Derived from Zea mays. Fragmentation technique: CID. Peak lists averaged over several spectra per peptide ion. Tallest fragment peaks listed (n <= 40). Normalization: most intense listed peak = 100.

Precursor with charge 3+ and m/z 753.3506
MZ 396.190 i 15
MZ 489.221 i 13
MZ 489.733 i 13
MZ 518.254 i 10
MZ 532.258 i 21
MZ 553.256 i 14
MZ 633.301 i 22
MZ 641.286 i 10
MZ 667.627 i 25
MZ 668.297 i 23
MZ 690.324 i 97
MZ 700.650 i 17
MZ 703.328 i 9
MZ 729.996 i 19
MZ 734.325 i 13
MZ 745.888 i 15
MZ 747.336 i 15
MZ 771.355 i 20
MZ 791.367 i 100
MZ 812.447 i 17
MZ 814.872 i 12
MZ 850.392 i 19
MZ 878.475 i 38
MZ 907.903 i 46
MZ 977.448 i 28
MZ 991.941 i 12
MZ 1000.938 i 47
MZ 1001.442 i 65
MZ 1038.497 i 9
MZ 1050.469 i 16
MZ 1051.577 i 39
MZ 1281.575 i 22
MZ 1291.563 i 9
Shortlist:
1. ASVWDASHIADGAWTGTYHGR: almost certain, 99%
Modified residues: none | Formula: C100H140N30O31 | Monoisotopic mass: 2257.0301 Da
Peak annotations: 532.258 y4; 633.301 y5 +T; 690.324 y6 +G; 791.367 y7 +T; 396.190 y7^2; 977.448 y8 +W; 489.221 y8^2; 553.256 y10^2 +GA; 1291.563 y12 +AD; 771.355 y14^2 +HI; 814.872 y15^2 +S; 850.392 y16^2 +A; 907.903 y17^2 +D; 1000.938 y18^2 +W; 667.627 y18^3; 1050.469 y19^2 +V; 700.650 y19^3; 1038.497 b10; 1281.575 b13 +DGA; 641.286 b13^2; 734.325 b14^2 +W; 991.941 y18-18^2; 747.336 precursor-18^3; 1001.442 y18^2 13C